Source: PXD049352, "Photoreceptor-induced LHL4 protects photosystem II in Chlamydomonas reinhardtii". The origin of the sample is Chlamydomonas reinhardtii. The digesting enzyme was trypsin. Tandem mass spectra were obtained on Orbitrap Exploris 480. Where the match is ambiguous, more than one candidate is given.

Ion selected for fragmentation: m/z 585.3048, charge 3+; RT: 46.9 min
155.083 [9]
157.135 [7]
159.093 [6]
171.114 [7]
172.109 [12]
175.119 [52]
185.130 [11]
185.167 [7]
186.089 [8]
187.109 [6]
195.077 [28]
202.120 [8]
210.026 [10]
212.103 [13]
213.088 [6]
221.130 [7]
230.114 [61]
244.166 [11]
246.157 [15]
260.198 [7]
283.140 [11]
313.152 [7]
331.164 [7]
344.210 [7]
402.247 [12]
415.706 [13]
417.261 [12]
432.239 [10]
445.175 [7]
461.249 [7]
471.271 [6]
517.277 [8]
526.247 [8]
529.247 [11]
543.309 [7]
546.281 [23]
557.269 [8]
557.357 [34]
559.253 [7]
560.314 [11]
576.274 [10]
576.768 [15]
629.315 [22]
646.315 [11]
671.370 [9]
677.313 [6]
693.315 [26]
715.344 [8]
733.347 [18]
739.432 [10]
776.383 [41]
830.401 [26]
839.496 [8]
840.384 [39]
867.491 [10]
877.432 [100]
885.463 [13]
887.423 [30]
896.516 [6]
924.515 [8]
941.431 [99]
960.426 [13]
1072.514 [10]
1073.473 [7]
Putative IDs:
#1 RFLPAPGQGPSEDVQR (prob. 99%)
Modified residues: none; Precursor error: +1.0 ppm; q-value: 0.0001; From protein: Saccharopine dehydrogenase NADP binding domain-containing protein (CHLRE_06g277100v5, A0A2K3DNQ6); Position in protein: 318-333; Organism: Chlamydomonas reinhardtii
What each peak is:
mz,ion
175.119,y_1
402.247,y_3
517.277,y_4
646.315,y_5
733.347,y_6
830.401,y_7
415.706,y_7^2
887.423,y_8
1072.514,y_10
417.261,b_3
739.432,b_7
867.491,b_8
924.515,b_9
715.344,y_6-H2O
576.274,y_11-H2O^2
576.768,y_11-NH3^2
546.281,b_11-NH3^2
839.496,a_8
896.516,a_9
283.140,internal-PGQ
Probably mixed in: TQTFM(+15.99)NWAR [z=2] - b_2 230.114, y_2 246.157, b_3 331.164, y_3 432.239, y_5 693.315, y_6 840.384, y_7 941.431